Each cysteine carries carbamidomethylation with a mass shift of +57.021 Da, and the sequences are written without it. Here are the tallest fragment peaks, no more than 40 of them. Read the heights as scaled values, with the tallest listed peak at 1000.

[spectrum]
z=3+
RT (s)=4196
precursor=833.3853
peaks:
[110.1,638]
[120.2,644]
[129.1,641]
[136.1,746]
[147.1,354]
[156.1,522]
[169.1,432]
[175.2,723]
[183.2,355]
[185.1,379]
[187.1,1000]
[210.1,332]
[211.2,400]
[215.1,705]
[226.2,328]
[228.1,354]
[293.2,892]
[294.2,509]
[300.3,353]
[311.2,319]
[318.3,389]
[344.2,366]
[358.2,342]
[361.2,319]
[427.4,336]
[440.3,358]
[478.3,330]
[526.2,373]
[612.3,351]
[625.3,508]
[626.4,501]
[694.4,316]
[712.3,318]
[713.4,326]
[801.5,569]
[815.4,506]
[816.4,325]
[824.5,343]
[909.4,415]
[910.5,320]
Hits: {"TLEEAEAAVHDM[+15.9949]LAGNAFGDAGHR": "90%"}
Chemical formula: C104H160N32O38S
Theoretical neutral mass: 2497.1292 Da
Explained intensity: 33%
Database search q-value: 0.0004
Residues whose order the peaks leave open: T1-L2, E4-A8, V9-F18, G19-D20, A21-H23
Peak labels: 187.1 -> a2, 175.2 -> y1, 215.1 -> b2, 120.2 -> F immonium, 110.1 -> H immonium, 815.4 -> b8, 526.2 -> b10^2 or b5-H2O, 344.2 -> b3, 440.3 -> y4, 612.3 -> y6, 816.4 -> b8 isotope

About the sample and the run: Sample conditions: organism: Salmonella enterica serovar Typhimurium; material: cells; medium: M9CA medium with glucose. Enzyme used for proteolysis: trypsin. Spectra were acquired on Orbitrap Fusion Lumos. The fragment scans are low resolution (about ±0.5 m/z).